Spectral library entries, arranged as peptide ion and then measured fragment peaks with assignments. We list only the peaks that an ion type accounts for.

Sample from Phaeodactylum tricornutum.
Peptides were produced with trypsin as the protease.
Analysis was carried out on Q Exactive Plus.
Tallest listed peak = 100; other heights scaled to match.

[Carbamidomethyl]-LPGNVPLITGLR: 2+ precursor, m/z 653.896
143.117 ... 87 a1 | 155.081 ... 5 int PG | 175.118 ... 14 y1 | 183.148 ... 4 int PL-CO | 197.127 ... 3 int VP | 211.143 ... 6 int PL
215.138 ... 9 int IT | 240.169 ... 3 a2 | 268.164 ... 4 b2 | 269.123 ... 29 int PGN | 368.191 ... 16 int PGNV | 385.248 ... 4 y7++
439.227 ... 9 b4 | 446.270 ... 6 y4 | 510.300 ... 3 a5 | 538.294 ... 6 b5 | 559.355 ... 4 y5 | 568.840 ... 9 y11++
672.438 ... 4 y6 | 769.488 ... 100 y7 | 868.556 ... 8 y8 | 1039.621 ... 21 y10 | 1136.672 ... 40 y11
Confidence: 90%

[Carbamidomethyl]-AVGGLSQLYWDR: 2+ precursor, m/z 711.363
101.071 ... 47 a1 | 136.075 ... 26 Y immonium | 143.118 ... 5 int GL-CO | 159.091 ... 4 W immonium | 171.112 ... 2 int GL | 173.128 ... 4 int LS-CO
175.119 ... 30 y1 | 183.112 ... 3 int LS-H2O | 200.139 ... 100 a2 | 201.123 ... 5 int LS | 214.118 ... 3 int VGG | 216.097 ... 5 int SQ
228.134 ... 19 b2 | 242.149 ... 3 int QL | 285.155 ... 6 b3 | 290.145 ... 3 y2 | 315.166 ... 2 int GGLS | 342.176 ... 10 b4
476.224 ... 6 y3 | 639.286 ... 9 y4 | 752.372 ... 7 y5 | 880.429 ... 5 y6 | 967.460 ... 15 y7 | 1080.543 ... 3 y8
1137.564 ... 7 y9 | 1177.570 ... 3 y10-NH3 | 1194.588 ... 49 y10 | 1293.665 ... 3 y11
Confidence: 85%

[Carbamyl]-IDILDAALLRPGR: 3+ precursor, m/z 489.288
112.087 ... 2 R-NH3 immonium | 129.102 ... 100 a1 | 158.092 ... 1 y1-NH3 | 175.119 ... 16 y1 | 199.180 ... 7 int IL-CO | 201.123 ... 15 int DI-CO
227.174 ... 3 int IL | 229.118 ... 10 int DI | 244.128 ... 10 a2 | 256.163 ... 2 int AAL | 272.123 ... 21 b2 | 300.152 ... 2 int LDA
312.166 ... 2 y3-NH3 | 329.193 ... 11 y3 | 342.202 ... 2 int DIL | 356.234 ... 2 y6++ | 371.191 ... 2 int LDAA | 391.751 ... 2 y7++
427.271 ... 46 y8++ | 468.268 ... 2 y4-NH3 | 484.783 ... 22 y9++ | 541.325 ... 33 y10++ | 581.350 ... 7 y5-NH3 | 597.866 ... 37 y11++
646.868 ... 3 y12-NH3++ | 655.381 ... 24 y12++ | 694.433 ... 5 y6-NH3 | 765.474 ... 3 y7-NH3 | 782.497 ... 2 y7 | 853.535 ... 2 y8
951.529 ... 7 y9-NH3 | 1064.617 ... 1 y10-NH3
Confidence: 85%